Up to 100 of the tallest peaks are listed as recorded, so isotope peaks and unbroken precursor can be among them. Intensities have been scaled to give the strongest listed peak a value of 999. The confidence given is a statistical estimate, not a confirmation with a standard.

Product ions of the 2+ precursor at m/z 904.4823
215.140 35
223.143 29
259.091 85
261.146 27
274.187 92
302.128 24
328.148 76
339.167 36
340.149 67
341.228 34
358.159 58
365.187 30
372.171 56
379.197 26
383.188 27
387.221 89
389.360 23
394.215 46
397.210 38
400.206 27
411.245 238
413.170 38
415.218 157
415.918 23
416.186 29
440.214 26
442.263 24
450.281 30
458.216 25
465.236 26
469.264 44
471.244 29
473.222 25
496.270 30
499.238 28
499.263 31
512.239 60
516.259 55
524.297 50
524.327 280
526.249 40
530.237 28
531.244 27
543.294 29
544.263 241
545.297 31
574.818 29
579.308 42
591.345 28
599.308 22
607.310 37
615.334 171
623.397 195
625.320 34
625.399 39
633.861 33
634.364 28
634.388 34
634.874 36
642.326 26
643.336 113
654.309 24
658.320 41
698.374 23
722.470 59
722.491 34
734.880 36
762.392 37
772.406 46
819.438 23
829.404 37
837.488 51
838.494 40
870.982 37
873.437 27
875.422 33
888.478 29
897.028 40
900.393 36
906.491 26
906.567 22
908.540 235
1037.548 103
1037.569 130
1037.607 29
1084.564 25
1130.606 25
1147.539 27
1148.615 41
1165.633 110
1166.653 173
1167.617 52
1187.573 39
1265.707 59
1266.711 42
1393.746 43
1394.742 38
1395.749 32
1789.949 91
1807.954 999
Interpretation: ATLEEVQEADVVLHVR
Assignment confidence: confident, 99%
Modifications: none
Calculated mass: 1806.9476 Da
Precursor mass error: +1.4 ppm
Backbone bonds with an ion: 11 of 15
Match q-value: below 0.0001
Source protein: GTPase HflX (hflX, A0A0H3C7H6)
Position in protein: 285-300
Species: Caulobacter vibrioides
Measured neutral mass: 1806.950 Da
Identified fragments: 1807.95 p, 524.33 y4, 544.26 b5, 411.25 y3, 908.54 y8, 623.40 y5, 615.33 a6, 415.22 b4, 1037.57 y9, 643.34 b6, 1165.63 y10, 274.19 y2, 387.22 a4, 340.15 int EEV-H2O, 722.47 y6, 358.16 int EEV, 837.49 y7, 394.22 y3-NH3, 1393.75 y12, 1148.62 y10-NH3, 526.25 b5-H2O, 838.49 y7 iso1, 397.21 b4-H2O, 1394.74 y12 iso1, 625.32 b6-H2O, 1395.75 y12 iso2, 471.24 int LEEV, 473.22 int TLEE

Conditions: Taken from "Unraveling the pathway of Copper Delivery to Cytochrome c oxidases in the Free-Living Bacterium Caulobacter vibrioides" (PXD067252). The sample was prepared from Caulobacter vibrioides NA1000. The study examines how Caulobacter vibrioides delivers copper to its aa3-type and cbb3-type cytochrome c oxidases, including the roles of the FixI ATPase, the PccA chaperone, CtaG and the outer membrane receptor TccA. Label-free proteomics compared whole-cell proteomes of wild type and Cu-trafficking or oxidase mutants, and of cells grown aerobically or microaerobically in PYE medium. Sample details: strain: NA1000; material: whole cells. The enzyme used for digestion was trypsin. The mass spectrometer used for acquisition was timsTOF Pro.